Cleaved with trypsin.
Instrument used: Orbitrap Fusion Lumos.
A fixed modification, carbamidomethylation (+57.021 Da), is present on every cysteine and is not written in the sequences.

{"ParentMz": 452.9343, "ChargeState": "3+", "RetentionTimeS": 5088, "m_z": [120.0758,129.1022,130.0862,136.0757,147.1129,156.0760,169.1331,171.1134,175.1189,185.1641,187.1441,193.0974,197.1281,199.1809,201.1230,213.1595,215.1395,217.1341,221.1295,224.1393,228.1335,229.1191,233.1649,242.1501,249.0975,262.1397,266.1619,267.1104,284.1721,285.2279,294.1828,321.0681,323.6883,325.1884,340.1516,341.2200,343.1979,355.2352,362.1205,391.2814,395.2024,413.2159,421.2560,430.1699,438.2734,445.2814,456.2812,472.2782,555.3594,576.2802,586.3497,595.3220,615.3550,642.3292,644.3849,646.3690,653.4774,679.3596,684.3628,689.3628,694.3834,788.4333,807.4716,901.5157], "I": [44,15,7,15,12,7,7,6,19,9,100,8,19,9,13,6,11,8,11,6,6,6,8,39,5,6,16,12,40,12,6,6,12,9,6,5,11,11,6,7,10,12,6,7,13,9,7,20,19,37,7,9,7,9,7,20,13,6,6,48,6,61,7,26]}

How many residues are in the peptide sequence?
The peptide has 12 residues.

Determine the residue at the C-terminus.
Lysine (K)

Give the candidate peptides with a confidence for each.
TLGALIVLYEHK [0.99]

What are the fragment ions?
129.1022 y1-H2O
130.0862 y1-NH3
136.0757 immonium Y
147.1129 y1
171.1134 int(LG)
185.1641 int(IV-CO)
187.1441 a2
197.1281 b2-H2O
213.1595 int(IV)
215.1395 b2
242.1501 int(LGA)
249.0975 int(EH-H2O)
266.1619 y2-H2O
267.1104 int(EH)
284.1721 y2
325.1884 b4-H2O
343.1979 b4
355.2352 int(LGAL)
395.2024 y3-H2O
413.2159 y3
430.1699 int(YEH)
438.2734 b5-H2O
456.2812 b5
576.2802 y4
689.3628 y5
788.4333 y6
901.5157 y7

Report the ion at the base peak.
The signal at m/z 187.1441 is annotated a2: the first 2 residues (TL), charge 1+, minus CO.

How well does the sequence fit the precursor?
Calculated m/z: 452.9344; error: -0.2 ppm.

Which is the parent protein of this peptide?
Glucose-6-phosphate isomerase (g.34573, A0A1B6EI91, Cuerna arida), residues 295 to 306.

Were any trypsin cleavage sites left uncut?
Missed sites: 0.